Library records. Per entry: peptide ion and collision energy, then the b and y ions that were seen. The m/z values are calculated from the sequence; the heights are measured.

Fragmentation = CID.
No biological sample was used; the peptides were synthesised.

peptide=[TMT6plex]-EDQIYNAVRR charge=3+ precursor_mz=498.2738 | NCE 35
175.119; 14.00% = y1
251.166; 3.00% = y4 2+
308.188; 5.00% = y5 2+
331.220; 4.00% = y2
359.213; 6.00% = b1
389.720; 13.00% = y6 2+
430.288; 7.00% = y3
446.262; 4.00% = y7 2+
474.240; 58.98% = b2
501.326; 4.00% = y4
510.291; 100.00% = y8 2+
567.804; 13.00% = y9 2+
602.298; 50.00% = b3
615.369; 12.00% = y5
659.851; 42.99% = b9 2+
715.382; 46.00% = b4
778.432; 5.00% = y6
878.446; 6.00% = b5
992.489; 2.00% = b6
1063.526; 2.00% = b7
1162.594; 2.00% = b8

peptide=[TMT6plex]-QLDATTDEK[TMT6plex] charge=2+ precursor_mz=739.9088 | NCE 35
358.229; 24.00% = b1
376.276; 18.99% = y1
471.313; 15.00% = b2
505.318; 83.01% = y2
586.340; 100.00% = b3
620.345; 7.00% = y3
657.377; 15.00% = b4
721.393; 12.00% = y4
758.425; 6.00% = b5
822.441; 13.00% = y5
859.472; 3.00% = b6
893.478; 77.98% = y6
974.499; 64.01% = b7
1008.505; 18.99% = y7
1103.542; 11.00% = b8
1121.589; 21.00% = y8

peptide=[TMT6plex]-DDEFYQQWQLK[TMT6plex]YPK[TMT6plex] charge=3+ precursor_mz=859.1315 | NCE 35
345.197; 9.00% = b1
376.276; 20.00% = y1
460.224; 30.00% = b2
473.328; 64.99% = y2
497.328; 12.00% = y4 2+
553.871; 14.00% = y5 2+
589.267; 17.00% = b3
617.900; 8.00% = y6 2+
636.392; 30.00% = y3
710.939; 20.00% = y7 2+
736.335; 25.00% = b4
774.969; 8.00% = y8 2+
838.998; 10.00% = y9 2+
899.398; 18.01% = b5
920.530; 14.00% = y10 2+
970.501; 100.00% = b11 2+
993.650; 33.01% = y4
1027.457; 20.00% = b6
1052.033; 71.00% = b12 2+
1058.585; 40.99% = y12 2+
1100.559; 2.00% = b13 2+
1106.734; 20.00% = y5
1116.099; 18.99% = y13 2+
1155.516; 26.00% = b7
1234.792; 7.00% = y6
1341.595; 8.00% = b8
1420.872; 5.00% = y7
1469.653; 9.00% = b9
1548.930; 1.00% = y8
1582.738; 7.00% = b10

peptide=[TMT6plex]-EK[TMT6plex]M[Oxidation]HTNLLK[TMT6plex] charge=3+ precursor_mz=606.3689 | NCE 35
188.642; 3.00% = y1 2+
359.213; 7.00% = b1
376.276; 100.00% = y1
477.800; 2.00% = y6 2+
489.360; 39.99% = y2
500.786; 14.00% = b4 2+
551.318; 15.00% = y7 2+
602.444; 16.00% = y3
608.331; 9.00% = b6 2+
664.873; 34.01% = b7 2+
716.471; 28.00% = b2
721.416; 26.00% = b8 2+
1000.565; 2.00% = b4
1101.613; 2.00% = b5
1215.656; 3.00% = b6
1328.740; 1.00% = b7
1441.824; 1.00% = b8

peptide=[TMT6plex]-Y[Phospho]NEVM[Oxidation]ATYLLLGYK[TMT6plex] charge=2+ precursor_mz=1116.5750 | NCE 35
376.276; 26.00% = y1
473.200; 7.00% = b1
539.339; 14.00% = y2
587.243; 8.00% = b2
596.361; 71.00% = y3
600.365; 1.00% = y8 2+
635.884; 5.00% = y9 2+
709.445; 40.99% = y4
716.285; 27.00% = b3
815.354; 31.01% = b4
822.529; 42.99% = y5
823.457; 13.00% = y12 2+
880.479; 3.00% = y13 2+
935.613; 27.00% = y6
962.389; 18.01% = b5
1033.426; 16.00% = b6
1098.676; 100.00% = y7
1134.474; 3.00% = b7
1199.724; 24.00% = y8
1270.761; 25.00% = y9
1297.537; 8.00% = b8
1410.621; 23.00% = b9
1417.796; 13.00% = y10
1516.865; 8.00% = y11
1523.705; 23.00% = b10
1636.790; 26.00% = b11
1645.907; 3.00% = y12
1693.811; 5.00% = b12
1759.950; 5.00% = y13
1856.874; 7.00% = b13

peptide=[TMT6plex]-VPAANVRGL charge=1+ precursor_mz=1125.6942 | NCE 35
329.239; 14.00% = b1
345.224; 2.00% = y3
426.291; 3.00% = b2
444.293; 6.00% = y4
497.328; 15.00% = b3
558.336; 5.00% = y5
568.366; 21.00% = b4
629.373; 9.00% = y6
682.409; 52.98% = b5
700.410; 4.00% = y7
781.477; 54.98% = b6
797.463; 58.98% = y8
937.578; 100.00% = b7
994.600; 20.00% = b8

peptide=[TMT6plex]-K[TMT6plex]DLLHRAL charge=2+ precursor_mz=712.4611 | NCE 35
248.653; 2.00% = y4 2+
359.240; 6.00% = y3
464.815; 5.00% = b4 2+
496.299; 11.00% = y4
533.345; 14.00% = b5 2+
587.428; 13.00% = b1
609.383; 14.00% = y5
611.395; 62.99% = b6 2+
646.914; 38.99% = b7 2+
702.455; 99.02% = b2
722.467; 100.00% = y6
815.539; 11.00% = b3
837.494; 12.00% = y7
928.623; 18.01% = b4
1065.682; 9.00% = b5

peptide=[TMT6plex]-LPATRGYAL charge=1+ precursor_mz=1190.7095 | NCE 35
343.254; 17.00% = b1
366.202; 4.00% = y3
440.307; 5.00% = b2
511.344; 23.00% = b3
579.325; 12.00% = y5
612.392; 22.00% = b4
680.373; 16.00% = y6
751.410; 33.01% = y7
768.493; 96.00% = b5
825.514; 10.00% = b6
848.462; 97.02% = y8
988.578; 30.00% = b7
1059.615; 100.00% = b8

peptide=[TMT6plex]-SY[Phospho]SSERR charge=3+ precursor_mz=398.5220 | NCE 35
166.114; 100.00% = y2 2+
175.119; 37.01% = y1
230.635; 29.00% = y3 2+
274.151; 11.00% = y4 2+
317.202; 13.00% = b1
331.220; 9.00% = y2
439.182; 6.00% = y6 2+
460.263; 1.00% = y3
510.223; 58.01% = b6 2+
547.295; 2.00% = y4
560.232; 20.00% = b2
634.327; 2.00% = y5
647.264; 9.00% = b3
734.296; 7.00% = b4
863.339; 31.01% = b5

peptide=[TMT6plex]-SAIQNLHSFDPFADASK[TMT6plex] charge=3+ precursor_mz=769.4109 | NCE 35
376.276; 6.25% = y1
463.308; 10.42% = y2
482.769; 4.17% = y7 2+
501.323; 4.17% = b3
534.345; 22.91% = y3
614.338; 4.17% = b9 2+
629.382; 4.17% = b4
649.372; 18.75% = y4
671.851; 2.08% = b10 2+
720.409; 18.75% = y5
725.862; 8.33% = y11 2+
743.425; 12.50% = b5
793.912; 6.25% = b12 2+
829.430; 14.59% = b13 2+
856.509; 29.17% = b6
867.477; 4.17% = y6
886.944; 12.50% = b14 2+
922.462; 10.42% = b15 2+
964.530; 100.00% = y7
965.978; 47.92% = b16 2+
993.568; 4.17% = b7
1079.557; 14.59% = y8
1080.600; 8.33% = b8
1226.625; 8.33% = y9
1227.668; 6.25% = b9
1313.657; 10.42% = y10
1342.695; 6.25% = b10

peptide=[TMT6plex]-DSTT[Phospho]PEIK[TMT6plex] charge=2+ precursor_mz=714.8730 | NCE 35
345.197; 20.00% = b1
376.276; 79.98% = y1
432.229; 7.00% = b2
489.360; 100.00% = y2
499.262; 3.00% = y6 2+
533.277; 8.00% = b3
542.778; 3.00% = y7 2+
618.402; 17.00% = y3
896.469; 1.00% = y5
940.386; 14.00% = b6
997.517; 4.00% = y6
1053.470; 24.00% = b7
1084.549; 11.00% = y7

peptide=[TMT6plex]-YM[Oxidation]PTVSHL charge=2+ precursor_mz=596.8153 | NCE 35
269.161; 23.40% = y2
356.193; 25.54% = y3
393.234; 4.25% = b1
455.261; 4.25% = y4
531.268; 53.17% = b7 2+
540.269; 100.00% = b2
556.309; 14.89% = y5
653.362; 8.51% = y6
738.369; 10.64% = b4
837.438; 61.72% = b5
924.470; 63.82% = b6